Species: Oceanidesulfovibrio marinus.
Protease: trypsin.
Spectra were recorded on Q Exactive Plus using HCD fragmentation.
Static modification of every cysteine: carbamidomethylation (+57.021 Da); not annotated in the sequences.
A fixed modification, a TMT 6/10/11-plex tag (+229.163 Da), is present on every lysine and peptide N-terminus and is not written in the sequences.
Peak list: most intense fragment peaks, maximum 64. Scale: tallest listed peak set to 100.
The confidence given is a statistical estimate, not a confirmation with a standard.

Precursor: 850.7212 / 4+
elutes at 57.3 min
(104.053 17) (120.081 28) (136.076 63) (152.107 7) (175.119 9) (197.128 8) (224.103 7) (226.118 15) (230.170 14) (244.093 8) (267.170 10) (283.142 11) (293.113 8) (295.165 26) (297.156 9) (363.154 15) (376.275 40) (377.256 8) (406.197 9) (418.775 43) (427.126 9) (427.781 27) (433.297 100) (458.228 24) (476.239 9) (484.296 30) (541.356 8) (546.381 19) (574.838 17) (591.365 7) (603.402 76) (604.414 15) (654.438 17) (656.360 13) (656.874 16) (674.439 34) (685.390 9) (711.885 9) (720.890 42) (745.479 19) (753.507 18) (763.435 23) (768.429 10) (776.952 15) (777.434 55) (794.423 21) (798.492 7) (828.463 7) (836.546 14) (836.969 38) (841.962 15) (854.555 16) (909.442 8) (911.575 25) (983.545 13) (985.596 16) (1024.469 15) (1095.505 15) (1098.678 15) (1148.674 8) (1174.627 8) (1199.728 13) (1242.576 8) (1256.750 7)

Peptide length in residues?
The peptide is 30 residues long.

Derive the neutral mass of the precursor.
A neutral mass of 3398.856 Da follows from (m/z − 1.00728) × 4.

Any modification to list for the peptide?
No, none.

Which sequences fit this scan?
TPIIVTMLTGPQAVDQALFGEDGAAAGLGK
Estimated probability: 0.99

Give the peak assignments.
m/z 433.297: y2+
m/z 603.402: y4+
m/z 376.275: y1+
m/z 674.439: y5+
m/z 120.081: imm F
m/z 745.479: y6+
m/z 546.381: y3+
m/z 753.507: b5+
m/z 104.053: imm M
m/z 654.438: b4+
m/z 854.555: b6+
m/z 985.596: b7+
m/z 1098.678: b8+
m/z 836.546: b6-H2O+
m/z 230.170: cleaved tag
m/z 1199.728: b9+
m/z 283.142: internal GPQ
m/z 297.156: internal PQA
m/z 1174.627: y11+
m/z 541.356: b3+
m/z 244.093: internal DGA
m/z 1256.750: b10+

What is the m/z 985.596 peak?
Peak at m/z 985.596, assigned b7+: the first 7 residues (TPIIVTM), charge 1+.

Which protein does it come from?
NAD(P)-dependent oxidoreductase (E8L03_10040, A0ABX6NF70), residues 59 to 88 (shared; other genes: 1).